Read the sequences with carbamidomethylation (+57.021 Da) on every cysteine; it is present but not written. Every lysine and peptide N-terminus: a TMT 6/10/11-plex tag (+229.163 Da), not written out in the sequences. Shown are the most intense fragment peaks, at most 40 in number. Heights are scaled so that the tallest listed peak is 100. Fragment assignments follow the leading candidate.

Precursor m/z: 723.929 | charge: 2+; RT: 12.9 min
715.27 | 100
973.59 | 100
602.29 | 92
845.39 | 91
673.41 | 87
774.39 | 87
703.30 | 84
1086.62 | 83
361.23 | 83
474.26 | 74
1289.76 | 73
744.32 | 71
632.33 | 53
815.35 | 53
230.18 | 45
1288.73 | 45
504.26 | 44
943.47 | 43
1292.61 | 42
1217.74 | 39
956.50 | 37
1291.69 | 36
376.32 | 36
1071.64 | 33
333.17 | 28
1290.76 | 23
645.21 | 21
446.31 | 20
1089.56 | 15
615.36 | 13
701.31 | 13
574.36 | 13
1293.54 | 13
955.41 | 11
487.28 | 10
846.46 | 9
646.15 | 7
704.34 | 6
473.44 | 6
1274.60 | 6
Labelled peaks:
376.32 y1 +K
504.26 y2 +Q
632.33 y3 +Q
703.30 y4 +A
774.39 y5 +A
845.39 y6 +A
973.59 y7 +Q
1086.62 y8 +I
361.23 b1 +M
474.26 b2 +I
602.29 b3 +Q
673.41 b4 +A
744.32 b5 +A
815.35 b6 +A
943.47 b7 +Q
1071.64 b8 +Q
615.36 y3-NH3
955.41 y7-H2O
333.17 a1
446.31 a2
574.36 a3
645.21 a4
487.28 y2-NH3 or y7²⁺
715.27 prec-H2O²⁺
704.34 y4 isotope
846.46 y6 isotope
Sequence: MIQAAAQQK
Confidence: almost certain
Competing matches: nothing close
Modifications: only the fixed ones | Chemical formula: C57[13C]8H113N15[15N]2O17S | Bonds covered: 8 of 8 | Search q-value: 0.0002 | Residues whose order the peaks leave open: none

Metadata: The specimen is from Mus musculus. Experimental condition: material: liver; strain: Collaborative Cross inbred strains (mixed); mixed: 10 Collaborative Cross mice of both sexes plus pooled reference channel. Protease used: trypsin. The peptide ions were fragmented by CID; the mass spectrometer was Orbitrap Fusion Lumos. The fragment scans are low resolution (about ±0.5 m/z).